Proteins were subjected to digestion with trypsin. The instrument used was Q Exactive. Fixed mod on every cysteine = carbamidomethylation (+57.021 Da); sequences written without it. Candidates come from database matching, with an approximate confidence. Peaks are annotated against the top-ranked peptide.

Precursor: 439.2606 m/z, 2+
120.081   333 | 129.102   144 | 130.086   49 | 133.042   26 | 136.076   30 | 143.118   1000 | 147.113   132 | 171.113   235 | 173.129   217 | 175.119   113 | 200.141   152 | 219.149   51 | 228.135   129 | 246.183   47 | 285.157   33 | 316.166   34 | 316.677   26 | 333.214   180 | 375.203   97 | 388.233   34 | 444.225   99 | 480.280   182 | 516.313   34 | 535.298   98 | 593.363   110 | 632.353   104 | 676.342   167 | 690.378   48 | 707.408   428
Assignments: 143.118: a2 | 707.408: y6 | 120.081: imm. F | 171.113: b2 | 480.280: y4 | 333.214: y3 | 200.141: internal NL-28 | 129.102: y1-18 | 147.113: y1 | 228.135: internal NL | 593.363: y5 | 375.203: internal NLF | 130.086: y1-17 | 690.378: y6-17 | 246.183: y2 | 285.157: b3
Assignment: AVNLFSVK
Reliability: 0.99
Modifications: none
Share of listed intensity explained: 76%
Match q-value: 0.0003
Protein: Nucleolar complex protein (A0A059Q2Z3)
Protein positions: 350-357
Neutral mass: 876.507 Da